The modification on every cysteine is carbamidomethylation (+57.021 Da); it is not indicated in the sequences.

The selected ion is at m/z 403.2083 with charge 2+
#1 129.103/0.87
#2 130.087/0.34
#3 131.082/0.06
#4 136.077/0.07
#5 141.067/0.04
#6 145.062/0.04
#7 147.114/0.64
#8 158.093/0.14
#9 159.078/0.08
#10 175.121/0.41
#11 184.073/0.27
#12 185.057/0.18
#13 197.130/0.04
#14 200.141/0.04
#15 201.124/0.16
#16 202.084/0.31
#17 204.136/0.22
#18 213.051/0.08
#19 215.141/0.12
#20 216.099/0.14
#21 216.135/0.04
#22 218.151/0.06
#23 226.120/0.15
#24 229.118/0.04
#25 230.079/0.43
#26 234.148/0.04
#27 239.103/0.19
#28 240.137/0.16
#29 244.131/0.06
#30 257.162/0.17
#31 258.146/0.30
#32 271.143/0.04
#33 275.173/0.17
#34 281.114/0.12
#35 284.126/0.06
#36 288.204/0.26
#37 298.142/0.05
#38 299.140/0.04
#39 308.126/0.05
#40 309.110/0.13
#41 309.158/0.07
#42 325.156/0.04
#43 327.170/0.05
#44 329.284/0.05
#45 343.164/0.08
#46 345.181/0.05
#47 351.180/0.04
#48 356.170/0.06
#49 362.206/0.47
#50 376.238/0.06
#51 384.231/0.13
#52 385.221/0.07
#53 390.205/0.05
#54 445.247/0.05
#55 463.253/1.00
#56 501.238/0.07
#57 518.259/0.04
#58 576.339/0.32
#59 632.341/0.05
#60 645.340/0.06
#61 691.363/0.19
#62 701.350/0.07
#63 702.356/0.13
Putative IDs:
1. NDLTSQK | 99%
Modifications: none
Molecular formula: C32H56N10O14
Intensity explained: 60%
Bonds covered: 6 of 6
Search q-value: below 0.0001
Taxon: Arabidopsis thaliana
Residues whose order the peaks leave open: none
Labelled peaks: 129.103 is y1-H2O | 130.087 is y1-NH3 | 147.114 is y1 | 197.130 is int LT-H2O | 201.124 is int DL-CO | 202.084 is a2 | 213.051 is b2-NH3 | 215.141 is int LT | 216.099 is int SQ | 229.118 is int DL | 230.079 is b2 | 257.162 is y2-H2O | 258.146 is y2-NH3 | 275.173 is y2 | 325.156 is b3-H2O | 343.164 is b3 | 345.181 is y3-NH3 | 362.206 is y3 | 445.247 is y4-H2O | 463.253 is y4 | 576.339 is y5 | 691.363 is y6

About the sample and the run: The sample was sourced from Arabidopsis thaliana. Sample details: strain: Col-0; genotype: wild type; material: seedlings (cotyledons); treatment: lincomycin; time: 6 days after sowing; extract: soluble protein fraction. For digestion, trypsin was used. Data acquired on Q Exactive.